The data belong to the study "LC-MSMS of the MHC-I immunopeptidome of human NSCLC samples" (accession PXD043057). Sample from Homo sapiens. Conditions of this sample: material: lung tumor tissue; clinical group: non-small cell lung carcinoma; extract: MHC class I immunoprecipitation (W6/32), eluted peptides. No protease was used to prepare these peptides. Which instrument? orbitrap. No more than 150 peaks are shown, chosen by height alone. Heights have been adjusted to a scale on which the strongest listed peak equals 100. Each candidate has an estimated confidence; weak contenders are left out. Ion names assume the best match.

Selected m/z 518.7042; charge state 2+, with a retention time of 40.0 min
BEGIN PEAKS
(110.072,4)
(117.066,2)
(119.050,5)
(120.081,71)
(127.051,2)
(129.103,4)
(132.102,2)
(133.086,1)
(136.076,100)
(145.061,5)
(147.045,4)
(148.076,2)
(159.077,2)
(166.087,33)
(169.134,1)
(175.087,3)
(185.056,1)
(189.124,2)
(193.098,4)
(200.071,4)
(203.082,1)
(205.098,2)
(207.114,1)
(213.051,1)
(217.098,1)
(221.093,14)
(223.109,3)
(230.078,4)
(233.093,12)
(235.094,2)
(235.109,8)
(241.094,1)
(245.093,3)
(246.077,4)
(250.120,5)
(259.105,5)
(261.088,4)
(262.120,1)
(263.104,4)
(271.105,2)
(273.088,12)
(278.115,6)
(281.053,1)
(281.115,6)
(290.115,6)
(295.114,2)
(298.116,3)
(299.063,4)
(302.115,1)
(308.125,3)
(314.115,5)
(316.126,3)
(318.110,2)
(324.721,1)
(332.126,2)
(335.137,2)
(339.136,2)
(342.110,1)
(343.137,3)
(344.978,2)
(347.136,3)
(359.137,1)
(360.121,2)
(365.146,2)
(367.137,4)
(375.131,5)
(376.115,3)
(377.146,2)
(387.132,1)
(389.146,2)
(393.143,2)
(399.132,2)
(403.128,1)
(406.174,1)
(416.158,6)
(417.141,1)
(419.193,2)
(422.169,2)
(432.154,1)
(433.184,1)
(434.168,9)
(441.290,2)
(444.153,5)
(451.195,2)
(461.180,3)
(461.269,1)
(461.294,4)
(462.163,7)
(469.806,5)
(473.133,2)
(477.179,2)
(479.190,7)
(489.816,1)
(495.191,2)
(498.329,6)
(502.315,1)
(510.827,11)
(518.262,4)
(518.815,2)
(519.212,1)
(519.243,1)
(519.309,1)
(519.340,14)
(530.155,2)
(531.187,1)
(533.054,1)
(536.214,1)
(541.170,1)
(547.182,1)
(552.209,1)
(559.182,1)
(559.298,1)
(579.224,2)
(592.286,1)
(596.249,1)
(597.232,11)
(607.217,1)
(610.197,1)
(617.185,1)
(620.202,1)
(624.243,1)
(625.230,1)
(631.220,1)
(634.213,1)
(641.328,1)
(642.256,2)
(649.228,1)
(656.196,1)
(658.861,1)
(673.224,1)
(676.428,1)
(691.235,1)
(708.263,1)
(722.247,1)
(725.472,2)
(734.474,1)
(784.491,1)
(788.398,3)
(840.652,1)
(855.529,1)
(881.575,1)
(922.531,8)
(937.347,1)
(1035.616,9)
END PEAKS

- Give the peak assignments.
  - y(1), 166.087
- y(2), 281.115
- b(2), 221.093
- b(3), 308.125
- b(4), 365.146
- b(5), 479.190
- b(6), 642.256
- y(1)-H2O, 148.076
- y(2)-H2O, 263.104
- y(3)-H2O, 377.146
- b(2)-H2O, 203.082
- b(3)-H2O, 290.115
- b(4)-H2O, 347.136
- b(5)-H2O, 461.180
- b(5)-NH3, 462.163
- b(6)-H2O, 624.243
- b(6)-NH3, 625.230
- a(2), 193.098
- a(5), 451.195
- internal GS-CO, 117.066
- internal GS-H2O, 127.051
- internal GS, 145.061
- internal ND, 230.078
- internal SGN-H2O, 241.094
- internal NY-CO, 250.120
- internal SGN, 259.105
- internal NY, 278.115
- internal GSGN, 316.126
- internal GNY, 335.137
- internal YND, 393.143
- internal SGNY, 422.169
- F immonium, 120.081
- Y immonium, 136.076

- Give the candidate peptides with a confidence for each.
  YGSGNYNDF, confident, 99%

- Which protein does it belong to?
  Heterogeneous nuclear ribonucleoproteins A2/B1 (HNRNPA2B1, P22626), residues 295 to 303.

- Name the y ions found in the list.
  y1 and y2.

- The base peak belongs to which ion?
  At m/z 136.076: Y immonium, corresponding to the immonium ion of tyrosine.